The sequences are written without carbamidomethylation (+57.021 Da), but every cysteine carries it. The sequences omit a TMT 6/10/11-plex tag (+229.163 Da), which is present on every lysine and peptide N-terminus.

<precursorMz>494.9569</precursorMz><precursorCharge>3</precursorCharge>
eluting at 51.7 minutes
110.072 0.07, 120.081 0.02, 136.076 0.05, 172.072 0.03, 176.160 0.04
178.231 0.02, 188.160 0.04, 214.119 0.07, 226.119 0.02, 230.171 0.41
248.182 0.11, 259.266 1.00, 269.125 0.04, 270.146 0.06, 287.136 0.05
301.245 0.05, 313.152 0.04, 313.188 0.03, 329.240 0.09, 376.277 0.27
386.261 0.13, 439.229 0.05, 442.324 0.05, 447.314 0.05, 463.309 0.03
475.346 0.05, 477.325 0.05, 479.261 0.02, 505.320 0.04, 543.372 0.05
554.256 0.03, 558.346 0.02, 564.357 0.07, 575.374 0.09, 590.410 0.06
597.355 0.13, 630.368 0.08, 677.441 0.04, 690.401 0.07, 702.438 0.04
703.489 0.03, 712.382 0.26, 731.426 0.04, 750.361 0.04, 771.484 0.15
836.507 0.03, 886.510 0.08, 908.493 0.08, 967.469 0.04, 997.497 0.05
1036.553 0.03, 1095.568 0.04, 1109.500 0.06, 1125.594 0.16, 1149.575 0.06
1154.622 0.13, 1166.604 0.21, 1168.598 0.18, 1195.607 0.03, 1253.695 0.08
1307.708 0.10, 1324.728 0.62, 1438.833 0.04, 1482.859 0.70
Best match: VLTIDDQAK + a sodium ion in place of a proton (+21.982 Da) (site open)
Certainty: fairly high
Explained peaks: {"230.171": "tag ion", "301.245": "a1", "329.240": "b1", "376.277": "y1", "442.324": "b2", "447.314": "y2", "543.372": "b3", "558.346": "y3-NH3", "575.374": "y3", "712.382": "y4", "771.484": "b5", "908.493": "b6", "1036.553": "b7", "1154.622": "y8", "1482.859": "prec"}

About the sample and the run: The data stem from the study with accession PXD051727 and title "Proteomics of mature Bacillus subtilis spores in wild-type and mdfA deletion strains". Sample species: Bacillus subtilis PY79. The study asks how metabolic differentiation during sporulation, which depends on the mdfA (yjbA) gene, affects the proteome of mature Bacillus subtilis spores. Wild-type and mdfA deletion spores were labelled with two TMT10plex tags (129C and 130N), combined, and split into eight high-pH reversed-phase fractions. Conditions of this sample: strain: PY79; material: mature spores; extract: high pH reversed-phase peptide fraction; fraction: 4. Digestion was done with trypsin. MS used: Orbitrap Fusion.